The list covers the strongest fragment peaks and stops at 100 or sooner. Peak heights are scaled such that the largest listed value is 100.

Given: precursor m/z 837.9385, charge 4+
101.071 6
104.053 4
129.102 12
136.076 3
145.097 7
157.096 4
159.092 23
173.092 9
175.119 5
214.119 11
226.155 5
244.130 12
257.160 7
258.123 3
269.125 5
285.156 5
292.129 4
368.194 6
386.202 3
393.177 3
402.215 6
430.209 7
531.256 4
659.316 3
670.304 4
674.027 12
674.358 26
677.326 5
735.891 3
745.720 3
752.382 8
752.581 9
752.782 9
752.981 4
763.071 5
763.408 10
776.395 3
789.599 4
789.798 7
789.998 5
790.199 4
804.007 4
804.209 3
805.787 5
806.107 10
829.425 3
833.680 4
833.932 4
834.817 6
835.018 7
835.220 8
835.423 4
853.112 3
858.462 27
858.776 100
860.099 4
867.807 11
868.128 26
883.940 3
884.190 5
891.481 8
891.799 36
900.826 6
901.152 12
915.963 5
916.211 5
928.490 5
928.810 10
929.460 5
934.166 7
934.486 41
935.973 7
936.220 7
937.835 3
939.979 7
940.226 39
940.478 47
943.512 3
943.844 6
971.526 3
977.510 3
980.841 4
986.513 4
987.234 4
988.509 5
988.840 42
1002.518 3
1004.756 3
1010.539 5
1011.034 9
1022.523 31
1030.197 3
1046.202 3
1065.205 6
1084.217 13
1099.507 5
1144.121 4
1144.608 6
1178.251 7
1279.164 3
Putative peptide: VGGATYQVPLEVDPARSESLAMRWIVNYAR
Certainty: very likely, 90%
Modified residues: none | Calculated mass: 3347.7085 Da | Precursor error: +4.9 ppm | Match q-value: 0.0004 | Protein: Small ribosomal subunit protein uS7 (rpsG, B2UMU3) | Organism: Akkermansia muciniphila | Residues the ladder does not order: V1-G2, P9-L10, E11-D13, P14-N27, Y28-A29
Identified fragments:
858.462,y22+++
674.358,y17+++ 13C
159.092,immonium W
674.027,y17+++
129.102,a2
214.119,b3
1011.034,y17++ 13C
891.481,y23+++
257.160,a4
934.166,y24+++
101.071,immonium Q
368.194,b5-H2O
285.156,b4
175.119,y1
677.326,b7
988.509,y25+++
1010.539,y17++
833.932,prec-NH3++++ 13C
531.256,b6-H2O
986.513,b10
104.053,immonium M
833.680,prec-NH3++++
980.841,b27+++
157.096,b2
136.076,immonium Y
776.395,b8
659.316,b7-H2O
386.202,b5

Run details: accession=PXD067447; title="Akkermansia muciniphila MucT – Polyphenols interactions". In terms of species, the sample is from Akkermansia muciniphila ATCC BAA-835. Recorded for this sample: strain: MucT (ATCC BAA-835); material: cells; medium: basal medium; treatment: vehicle control; time: 21 h. The sample was digested using trypsin. Recorded with HCD fragmentation (instrument: Orbitrap Exploris 480).